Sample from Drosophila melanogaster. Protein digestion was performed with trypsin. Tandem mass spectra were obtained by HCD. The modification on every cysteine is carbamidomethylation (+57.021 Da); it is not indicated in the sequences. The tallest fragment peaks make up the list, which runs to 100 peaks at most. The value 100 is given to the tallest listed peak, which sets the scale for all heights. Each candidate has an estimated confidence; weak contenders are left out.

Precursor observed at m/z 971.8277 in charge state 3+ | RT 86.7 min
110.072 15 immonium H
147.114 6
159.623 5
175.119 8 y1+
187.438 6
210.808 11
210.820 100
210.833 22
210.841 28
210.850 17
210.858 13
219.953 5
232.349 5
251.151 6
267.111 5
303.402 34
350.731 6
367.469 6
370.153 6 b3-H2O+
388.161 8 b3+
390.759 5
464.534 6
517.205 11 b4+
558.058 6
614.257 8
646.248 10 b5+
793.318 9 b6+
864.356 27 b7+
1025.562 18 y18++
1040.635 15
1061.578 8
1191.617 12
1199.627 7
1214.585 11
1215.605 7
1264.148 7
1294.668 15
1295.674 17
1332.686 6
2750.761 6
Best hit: SYHEEFAPPKKPMTDDVTGEPLIRR, 0.90
PTMs: none | Molecular formula: C129H201N35O40S | Calculated monoisotopic mass: 2912.4491 Da | Precursor error: +4.2 ppm | Share of listed intensity explained: 22% | Cleavages seen: 6 of 24 | Protein match: Adenylate kinase 2 (Ak2, Q9U915) | Location: 154-178 | Organism: Drosophila melanogaster | Observed mass: 2912.461 Da | Order taken from the database: S1-H3, P8-R24